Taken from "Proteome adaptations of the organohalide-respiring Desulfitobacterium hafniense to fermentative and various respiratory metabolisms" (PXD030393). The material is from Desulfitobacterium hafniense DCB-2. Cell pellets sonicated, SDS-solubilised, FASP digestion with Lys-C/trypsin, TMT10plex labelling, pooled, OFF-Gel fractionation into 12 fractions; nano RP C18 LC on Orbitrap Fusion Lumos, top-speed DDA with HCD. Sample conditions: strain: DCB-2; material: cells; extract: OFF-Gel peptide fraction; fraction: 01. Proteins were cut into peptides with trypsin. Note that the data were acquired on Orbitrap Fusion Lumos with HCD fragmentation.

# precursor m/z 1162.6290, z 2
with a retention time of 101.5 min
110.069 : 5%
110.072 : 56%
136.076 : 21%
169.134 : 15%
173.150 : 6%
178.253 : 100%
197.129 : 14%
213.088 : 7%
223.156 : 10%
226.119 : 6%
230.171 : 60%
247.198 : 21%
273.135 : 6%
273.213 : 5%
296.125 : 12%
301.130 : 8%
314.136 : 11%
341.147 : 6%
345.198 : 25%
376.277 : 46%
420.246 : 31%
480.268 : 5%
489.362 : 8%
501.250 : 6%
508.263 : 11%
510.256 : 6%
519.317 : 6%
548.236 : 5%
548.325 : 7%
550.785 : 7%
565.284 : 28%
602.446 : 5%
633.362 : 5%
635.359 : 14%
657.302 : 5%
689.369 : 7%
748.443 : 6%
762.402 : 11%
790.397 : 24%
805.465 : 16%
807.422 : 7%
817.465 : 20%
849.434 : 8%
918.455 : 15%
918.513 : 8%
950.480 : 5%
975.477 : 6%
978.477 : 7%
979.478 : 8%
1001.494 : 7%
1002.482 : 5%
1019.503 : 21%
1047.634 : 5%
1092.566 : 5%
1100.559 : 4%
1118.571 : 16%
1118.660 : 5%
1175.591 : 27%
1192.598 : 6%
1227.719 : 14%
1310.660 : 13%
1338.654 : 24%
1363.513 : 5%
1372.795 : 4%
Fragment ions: 376.277 -> y1, 489.362 -> y2, 602.446 -> y3, 1047.634 -> y8, 420.246 -> b1, 519.317 -> b2, 633.362 -> b3, 849.434 -> b5, 978.477 -> b6, 950.480 -> a6, 230.171 -> intact tag, 979.478 -> b6 iso1
Suggested sequence: [+229.1629]-W[+3.9949]VNSEEIEGSSAAELLK[+229.1629] (confidence 0.40); or other (confidence 0.60)
Neutral mass: 2323.243 Da